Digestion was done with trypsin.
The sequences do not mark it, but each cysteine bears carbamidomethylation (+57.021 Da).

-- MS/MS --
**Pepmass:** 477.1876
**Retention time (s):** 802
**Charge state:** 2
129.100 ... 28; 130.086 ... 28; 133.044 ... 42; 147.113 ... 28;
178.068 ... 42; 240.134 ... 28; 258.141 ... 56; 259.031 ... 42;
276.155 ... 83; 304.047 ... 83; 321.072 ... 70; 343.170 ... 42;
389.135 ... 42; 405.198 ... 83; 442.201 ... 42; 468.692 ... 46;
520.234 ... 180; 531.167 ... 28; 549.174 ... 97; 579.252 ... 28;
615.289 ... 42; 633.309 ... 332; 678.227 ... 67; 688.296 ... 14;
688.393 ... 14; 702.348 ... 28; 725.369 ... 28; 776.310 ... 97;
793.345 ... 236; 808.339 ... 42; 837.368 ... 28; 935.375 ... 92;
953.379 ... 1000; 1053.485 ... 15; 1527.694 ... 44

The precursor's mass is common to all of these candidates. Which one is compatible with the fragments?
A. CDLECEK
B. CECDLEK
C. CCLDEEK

C fits best. b and y ions that find a matching peak: 4 for A, 4 for B and 9 for C.

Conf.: almost certain
Explained peaks: 633.31 [y5]; 793.35 [y6]; 520.23 [y4]; 549.17 [b4]; 776.31 [y6-NH3]; 276.16 [y2]; 405.20 [y3]; 321.07 [b2]; 678.23 [b5]; 258.14 [y2-H2O]; 133.04 [a1]; 615.29 [y5-H2O]; 130.09 [y1-NH3]; 147.11 [y1]; 531.17 [b4-H2O]